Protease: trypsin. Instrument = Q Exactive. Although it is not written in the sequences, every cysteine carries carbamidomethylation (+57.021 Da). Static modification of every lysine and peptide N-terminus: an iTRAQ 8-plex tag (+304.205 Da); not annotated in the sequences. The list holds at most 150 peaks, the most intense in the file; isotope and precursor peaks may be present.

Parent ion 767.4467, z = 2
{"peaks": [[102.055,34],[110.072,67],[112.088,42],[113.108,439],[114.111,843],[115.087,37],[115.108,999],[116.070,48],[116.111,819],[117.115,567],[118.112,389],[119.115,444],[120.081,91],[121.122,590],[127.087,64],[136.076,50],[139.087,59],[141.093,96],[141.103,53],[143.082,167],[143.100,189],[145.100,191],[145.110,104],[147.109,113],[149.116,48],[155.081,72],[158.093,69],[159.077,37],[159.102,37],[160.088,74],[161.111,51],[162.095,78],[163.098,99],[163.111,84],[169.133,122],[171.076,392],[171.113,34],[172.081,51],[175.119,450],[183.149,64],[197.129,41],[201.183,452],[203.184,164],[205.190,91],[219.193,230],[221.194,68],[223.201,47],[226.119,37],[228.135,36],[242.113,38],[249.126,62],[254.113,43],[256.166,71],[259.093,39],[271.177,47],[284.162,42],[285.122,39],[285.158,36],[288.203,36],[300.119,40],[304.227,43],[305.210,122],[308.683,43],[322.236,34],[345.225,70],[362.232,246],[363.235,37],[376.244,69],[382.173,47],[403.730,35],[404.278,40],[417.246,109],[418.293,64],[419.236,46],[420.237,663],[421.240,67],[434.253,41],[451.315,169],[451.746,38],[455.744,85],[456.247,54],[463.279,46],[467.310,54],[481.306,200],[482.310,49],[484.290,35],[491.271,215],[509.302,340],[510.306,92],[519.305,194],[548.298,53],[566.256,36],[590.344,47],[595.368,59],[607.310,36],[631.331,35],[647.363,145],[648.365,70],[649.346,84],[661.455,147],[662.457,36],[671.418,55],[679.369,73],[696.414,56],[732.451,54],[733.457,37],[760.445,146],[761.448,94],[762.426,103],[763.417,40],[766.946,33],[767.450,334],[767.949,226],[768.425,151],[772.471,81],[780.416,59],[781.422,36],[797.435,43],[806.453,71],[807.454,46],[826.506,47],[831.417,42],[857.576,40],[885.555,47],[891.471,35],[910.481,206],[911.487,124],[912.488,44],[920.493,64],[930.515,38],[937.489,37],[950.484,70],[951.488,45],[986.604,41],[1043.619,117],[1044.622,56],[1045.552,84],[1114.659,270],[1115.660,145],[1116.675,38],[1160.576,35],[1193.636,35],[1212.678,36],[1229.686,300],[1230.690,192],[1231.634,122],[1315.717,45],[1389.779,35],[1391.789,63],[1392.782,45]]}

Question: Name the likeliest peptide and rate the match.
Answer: DAGTITGLNVLR (near certain)

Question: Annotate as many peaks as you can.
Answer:
112.088: immonium R-NH3
113.108: tag reporter
114.111: tag reporter
115.108: tag reporter
116.111: tag reporter
117.115: tag reporter
118.112: tag reporter
119.115: tag reporter
121.122: tag reporter
158.093: y1-NH3
175.119: y1
271.177: y2-NH3
285.158: int(GLN)
288.203: y2
305.210: whole tag
420.237: b1
421.240: b1 M+1
463.279: a2
484.290: y4-NH3
491.271: b2
548.298: b3
631.331: b4-H2O
649.346: b4
671.418: y6
762.426: b5
767.450: p++
767.949: p++ M+1
772.471: y7
885.555: y8
920.493: b7
986.604: y9
1043.619: y10
1044.622: y10 M+1
1114.659: y11
1115.660: y11 M+1
1229.686: b10-NH3
1230.690: b10-NH3 M+1

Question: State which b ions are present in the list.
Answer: b1, b2, b3, b4, b5 and b7.

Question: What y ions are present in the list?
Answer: y1, y2, y6, y7, y8, y9, y10 and y11.